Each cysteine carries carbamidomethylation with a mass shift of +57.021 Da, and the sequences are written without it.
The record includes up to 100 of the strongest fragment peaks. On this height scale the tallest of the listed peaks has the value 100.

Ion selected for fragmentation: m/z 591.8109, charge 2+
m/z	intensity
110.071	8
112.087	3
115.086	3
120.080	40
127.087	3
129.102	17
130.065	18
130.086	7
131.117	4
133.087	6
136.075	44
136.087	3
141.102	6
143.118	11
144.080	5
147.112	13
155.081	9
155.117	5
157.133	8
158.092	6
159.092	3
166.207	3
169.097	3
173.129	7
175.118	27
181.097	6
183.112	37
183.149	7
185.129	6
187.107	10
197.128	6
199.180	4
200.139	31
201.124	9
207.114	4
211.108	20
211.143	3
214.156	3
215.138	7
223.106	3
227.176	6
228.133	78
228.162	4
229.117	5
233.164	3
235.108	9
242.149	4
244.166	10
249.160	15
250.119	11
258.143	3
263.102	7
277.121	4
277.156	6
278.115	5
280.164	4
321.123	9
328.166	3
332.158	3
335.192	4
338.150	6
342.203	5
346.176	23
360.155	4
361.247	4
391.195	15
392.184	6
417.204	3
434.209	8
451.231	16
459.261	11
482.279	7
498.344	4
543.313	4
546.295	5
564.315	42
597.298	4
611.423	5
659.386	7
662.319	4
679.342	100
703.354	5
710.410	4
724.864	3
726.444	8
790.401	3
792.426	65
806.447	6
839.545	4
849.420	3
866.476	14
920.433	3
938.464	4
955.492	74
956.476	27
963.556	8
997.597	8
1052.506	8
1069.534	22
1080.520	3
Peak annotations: 679.342 (y5), 228.133 (b2), 955.492 (y7), 792.426 (y6), 136.075 (imm(Y)), 564.315 (y4), 200.139 (a2), 175.118 (y1), 1069.534 (y8), 211.108 (b2-NH3), 451.231 (y3), 249.160 (internal-YL-CO), 391.195 (b3), 201.124 (internal-LD-CO), 321.123 (y2-NH3), 1052.506 (y8-NH3), 434.209 (y3-NH3), 338.150 (y2), 227.176 (internal-IL), 158.092 (y1-NH3), 277.156 (internal-YL), 342.203 (internal-LDI), 229.117 (internal-LD), 277.121 (internal-LM(diox)), 662.319 (y5-NH3), 938.464 (y7-NH3), 199.180 (internal-IL-CO), 112.087 (imm(R-NH3))
Candidates:
- LNYLDILM(diox)R - 90%
Mods: dioxidation on M8 | Elemental formula: C52H87N13O16S | Error: -3.5 ppm | Cleavages seen: 8 of 8 | Stretches of unproven order: none

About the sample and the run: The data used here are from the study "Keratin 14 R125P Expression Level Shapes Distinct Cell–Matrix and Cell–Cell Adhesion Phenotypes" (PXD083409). The sample analysed here came from Homo sapiens. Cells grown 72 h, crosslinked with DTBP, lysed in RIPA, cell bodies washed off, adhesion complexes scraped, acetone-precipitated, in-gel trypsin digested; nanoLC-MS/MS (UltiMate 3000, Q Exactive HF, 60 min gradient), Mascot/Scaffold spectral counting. Protein digestion was performed with trypsin. Note that the instrument was Q Exactive HF.